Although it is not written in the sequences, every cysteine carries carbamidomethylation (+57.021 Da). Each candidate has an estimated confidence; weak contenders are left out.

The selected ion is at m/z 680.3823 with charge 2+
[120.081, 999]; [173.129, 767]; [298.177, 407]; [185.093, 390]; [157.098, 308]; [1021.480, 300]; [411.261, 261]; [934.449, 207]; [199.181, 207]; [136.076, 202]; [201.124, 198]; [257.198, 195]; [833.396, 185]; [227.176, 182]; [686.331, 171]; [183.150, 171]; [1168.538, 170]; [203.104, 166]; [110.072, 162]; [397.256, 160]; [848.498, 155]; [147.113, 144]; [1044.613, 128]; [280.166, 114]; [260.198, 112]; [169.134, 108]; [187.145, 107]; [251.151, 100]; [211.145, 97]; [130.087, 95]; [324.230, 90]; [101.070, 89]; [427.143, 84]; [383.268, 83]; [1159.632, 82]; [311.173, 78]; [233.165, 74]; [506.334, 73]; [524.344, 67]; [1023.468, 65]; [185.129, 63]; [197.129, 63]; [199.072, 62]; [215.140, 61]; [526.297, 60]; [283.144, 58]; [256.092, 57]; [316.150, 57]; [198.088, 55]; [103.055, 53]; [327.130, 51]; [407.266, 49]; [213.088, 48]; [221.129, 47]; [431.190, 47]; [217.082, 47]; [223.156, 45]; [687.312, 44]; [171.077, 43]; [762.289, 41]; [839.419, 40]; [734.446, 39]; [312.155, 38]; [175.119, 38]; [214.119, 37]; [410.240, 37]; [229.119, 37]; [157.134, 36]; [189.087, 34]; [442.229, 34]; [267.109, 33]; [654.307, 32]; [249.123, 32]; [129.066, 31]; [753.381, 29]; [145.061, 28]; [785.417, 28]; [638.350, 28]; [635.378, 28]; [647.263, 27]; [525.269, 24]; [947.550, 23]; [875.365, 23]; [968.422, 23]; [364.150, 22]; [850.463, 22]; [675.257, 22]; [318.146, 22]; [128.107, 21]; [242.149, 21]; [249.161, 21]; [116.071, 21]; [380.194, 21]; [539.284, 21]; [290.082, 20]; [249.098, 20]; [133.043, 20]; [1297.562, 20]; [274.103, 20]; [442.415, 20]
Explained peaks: y(1) 147.113 | y(2) 260.198 | y(3) 407.266 | y(4) 506.334 | y(5) 635.378 | y(6) 734.446 | y(7) 848.498 | y(8) 947.550 | y(9) 1044.613 | y(10) 1159.632 | b(2) 201.124 | b(3) 316.150 | y(1)-NH3 130.087 | a(2) 173.129 | internal PVN 311.173 | internal VDP 312.155 | internal PVNV 410.240 | internal VNVE 442.229 | internal PVNVE 539.284 | internal PVNVEV 638.350 | imm(F) 120.081
Possible identities:
1. TVDPVNVEVFLK 99%
Modified residues: none; Mass error: +4.0 ppm; Neutral mass: 1358.750 Da
Probably mixed in: SPILIAGSEFSTFCEHLK (3+, m/z 679.35): b(2) 185.093 | b(3) 298.177 | y(3) 397.256 | b(4) 411.261 | b(5) 524.344 | y(4) 526.297 | y(5) 686.331 | y(6) 833.396 | y(7) 934.449 | y(8) 1021.480

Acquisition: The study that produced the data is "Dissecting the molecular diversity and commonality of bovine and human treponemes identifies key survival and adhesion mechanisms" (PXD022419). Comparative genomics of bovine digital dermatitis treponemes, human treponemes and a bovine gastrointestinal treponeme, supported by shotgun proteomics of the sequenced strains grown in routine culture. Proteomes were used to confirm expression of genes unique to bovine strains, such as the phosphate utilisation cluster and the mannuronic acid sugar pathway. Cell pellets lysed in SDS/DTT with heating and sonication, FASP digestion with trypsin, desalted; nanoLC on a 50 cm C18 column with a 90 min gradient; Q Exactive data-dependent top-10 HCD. Recorded for this sample: material: cell pellet. The enzyme used for digestion was trypsin. These spectra were measured on Q Exactive.